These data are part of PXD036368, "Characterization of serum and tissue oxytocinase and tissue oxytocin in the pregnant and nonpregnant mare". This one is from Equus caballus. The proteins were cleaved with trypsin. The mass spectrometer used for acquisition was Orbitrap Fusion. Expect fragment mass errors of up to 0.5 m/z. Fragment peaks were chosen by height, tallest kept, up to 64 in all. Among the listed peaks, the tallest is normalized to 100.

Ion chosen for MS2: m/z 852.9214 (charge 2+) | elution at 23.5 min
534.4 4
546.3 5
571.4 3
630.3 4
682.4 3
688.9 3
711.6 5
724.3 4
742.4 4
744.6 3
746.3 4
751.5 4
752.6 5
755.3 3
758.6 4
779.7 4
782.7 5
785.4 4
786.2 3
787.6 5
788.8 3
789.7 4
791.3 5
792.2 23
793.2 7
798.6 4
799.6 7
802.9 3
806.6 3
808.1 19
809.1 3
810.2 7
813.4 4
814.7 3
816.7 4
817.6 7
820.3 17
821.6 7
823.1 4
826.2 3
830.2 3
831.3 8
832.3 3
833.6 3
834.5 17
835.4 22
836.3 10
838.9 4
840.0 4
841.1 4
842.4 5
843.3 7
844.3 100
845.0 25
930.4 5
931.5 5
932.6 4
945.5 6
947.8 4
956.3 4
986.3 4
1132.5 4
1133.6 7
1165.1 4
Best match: QEEEMIAKEEELVK [0.90]
Monoisotopic mass: 1703.8288 Da; Intensity explained: 28%; Cleavages seen: 3 of 13; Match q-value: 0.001; Source protein: Myosin-9 (MYH9, F6X485); Taxon: Equus caballus; Neutral mass: 1703.828 Da
Ion assignments:
534.4 4 n/a
546.3 5 n/a
571.4 3 n/a
630.3 4 b5-NH3
682.4 3 n/a
688.9 3 n/a
711.6 5 n/a
724.3 4 n/a
742.4 4 b6-H2O
744.6 3 n/a
746.3 4 y6
751.5 4 n/a
752.6 5 n/a
755.3 3 n/a
758.6 4 n/a
779.7 4 n/a
782.7 5 n/a
785.4 4 n/a
786.2 3 n/a
787.6 5 n/a
788.8 3 n/a
789.7 4 n/a
791.3 5 n/a
792.2 23 n/a
793.2 7 n/a
798.6 4 n/a
799.6 7 n/a
802.9 3 n/a
806.6 3 n/a
808.1 19 n/a
809.1 3 n/a
810.2 7 n/a
813.4 4 b7-H2O
814.7 3 n/a
816.7 4 n/a
817.6 7 n/a
820.3 17 n/a
821.6 7 n/a
823.1 4 n/a
826.2 3 n/a
830.2 3 n/a
831.3 8 b7
832.3 3 b7 isotope
833.6 3 n/a
834.5 17 n/a
835.4 22 n/a
836.3 10 n/a
838.9 4 n/a
840.0 4 n/a
841.1 4 n/a
842.4 5 n/a
843.3 7 n/a
844.3 100 precursor-H2O++
845.0 25 n/a
930.4 5 n/a
931.5 5 n/a
932.6 4 n/a
945.5 6 y8
947.8 4 n/a
956.3 4 n/a
986.3 4 n/a
1132.5 4 n/a
1133.6 7 n/a
1165.1 4 n/a